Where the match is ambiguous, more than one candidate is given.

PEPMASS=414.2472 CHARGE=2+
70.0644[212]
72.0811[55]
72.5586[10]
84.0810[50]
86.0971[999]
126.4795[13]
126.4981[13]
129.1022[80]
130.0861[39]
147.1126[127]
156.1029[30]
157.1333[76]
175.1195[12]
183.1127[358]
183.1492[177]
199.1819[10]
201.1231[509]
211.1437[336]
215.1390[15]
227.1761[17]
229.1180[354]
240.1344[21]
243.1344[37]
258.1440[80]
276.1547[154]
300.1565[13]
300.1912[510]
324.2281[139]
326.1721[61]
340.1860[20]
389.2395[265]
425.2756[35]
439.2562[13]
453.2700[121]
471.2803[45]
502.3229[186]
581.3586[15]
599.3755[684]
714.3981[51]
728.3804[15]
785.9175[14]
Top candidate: LDPLIEK
Estimated probability: 99%
Mods: none | Formula: C38H66N8O12 | Monoisotopic mass: 826.4800 Da | Error: -0.2 ppm | Cleavages seen: 6 of 6 | Organism: Sordaria macrospora | Precursor neutral mass: 826.480 Da | Order taken from the database: none
Fragment assignments:
mz,ion
147.1126,y1
276.1547,y2
389.2395,y3
502.3229,y4
599.3755,y5
300.1912,y5++
714.3981,y6
229.1180,b2
326.1721,b3
439.2562,b4
129.1022,y1-H2O
130.0861,y1-NH3
258.1440,y2-H2O
201.1231,a2
183.1492,internal PL-CO
199.1819,internal LI-CO
211.1437,internal PL
215.1390,internal IE-CO
227.1761,internal LI
243.1344,internal IE
324.2281,internal PLI
453.2700,internal PLIE
70.0644,Imm-P
84.0810,Imm-K-NH3
86.0971,Imm-L/I

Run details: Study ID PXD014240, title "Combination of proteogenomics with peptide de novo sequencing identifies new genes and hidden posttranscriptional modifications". This one is from Sordaria macrospora. Recorded for this sample: strain: R19027 (wild type); genotype: wild type; genome: PRJNA391581; material: mycelium; time: 7 days; medium: BMM liquid medium; method: trypsin digestion, pH 8. For digestion, trypsin was used.